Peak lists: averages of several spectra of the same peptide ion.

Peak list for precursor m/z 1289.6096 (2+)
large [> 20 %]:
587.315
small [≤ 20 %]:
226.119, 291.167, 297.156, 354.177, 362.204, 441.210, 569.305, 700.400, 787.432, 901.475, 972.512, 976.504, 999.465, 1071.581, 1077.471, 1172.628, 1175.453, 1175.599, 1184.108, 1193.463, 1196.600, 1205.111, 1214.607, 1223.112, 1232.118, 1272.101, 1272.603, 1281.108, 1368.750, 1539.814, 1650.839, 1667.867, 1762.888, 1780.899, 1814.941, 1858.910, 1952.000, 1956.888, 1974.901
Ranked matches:
1) MS[Phospho]QTVHFQGNPVTVANSIPQAGSK - 0.70
2) MSQT[Phospho]VHFQGNPVTVANSIPQAGSK - 0.30
The fragments leave the site open.
Fragment annotation (top candidate): 226.12 (internal PQ); 291.17 (y3); 297.16 (internal PQA); 354.18 (internal PQAG); 362.20 (y4); 441.21 (internal PQAGS); 569.31 (y6-H2O); 587.32 (y6); 700.40 (y7); 787.43 (y8); 901.48 (y9); 972.51 (y10); 976.50 (y19(2+)); 1071.58 (y11); 1172.63 (y12); 1281.11 (p-NH3(2+)); 1368.75 (y14); 1539.81 (y16); 1650.84 (y17-NH3); 1667.87 (y17); 1814.94 (y18); 1952.00 (y19)

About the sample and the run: Sample species: Escherichia coli. The technique used to fragment the peptides was HCD.